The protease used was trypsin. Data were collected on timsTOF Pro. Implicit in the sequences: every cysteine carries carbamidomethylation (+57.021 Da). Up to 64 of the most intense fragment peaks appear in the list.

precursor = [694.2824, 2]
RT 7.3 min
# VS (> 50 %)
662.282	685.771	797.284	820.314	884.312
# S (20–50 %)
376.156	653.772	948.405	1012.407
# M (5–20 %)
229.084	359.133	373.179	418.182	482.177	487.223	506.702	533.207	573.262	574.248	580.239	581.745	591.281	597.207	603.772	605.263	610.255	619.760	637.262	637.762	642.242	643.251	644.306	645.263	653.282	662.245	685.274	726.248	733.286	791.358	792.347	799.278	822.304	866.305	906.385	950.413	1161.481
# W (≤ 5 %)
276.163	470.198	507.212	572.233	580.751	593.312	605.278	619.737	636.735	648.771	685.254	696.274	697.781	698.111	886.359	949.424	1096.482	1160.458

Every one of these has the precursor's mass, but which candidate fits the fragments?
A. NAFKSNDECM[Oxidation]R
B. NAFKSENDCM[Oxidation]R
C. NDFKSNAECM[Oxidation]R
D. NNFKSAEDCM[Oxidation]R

Final answer: D, NNFKSAEDCM[Oxidation]R. For the b and y ions, the match counts are 4 for A, 5 for B, 3 for C and 12 for D.

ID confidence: high, 99%
Peak identities:
  359.13 b3-NH3
  376.16 b3
  418.18 y3-CH4SO
  482.18 y3
  487.22 b4-NH3
  506.70 y8^2+
  533.21 y4-CH4SO
  574.25 b5-NH3
  580.24 y9^2+
  591.28 b5
  597.21 y4
  605.26 y10-CH4SO^2+
  637.26 y10^2+
  637.76 y10^2+ isotope
  644.31 b6-H2O
  662.25 y5-CH4SO
  662.28 p-CH4SO^2+
  685.27 p-H2O^2+
  685.77 p-NH3^2+
  726.25 y5
  733.29 y6-CH4SO
  791.36 b7
  797.28 y6
  820.31 y7-CH4SO
  866.31 y7-H2O
  884.31 y7
  906.39 b8
  948.41 y8-CH4SO
  1012.41 y8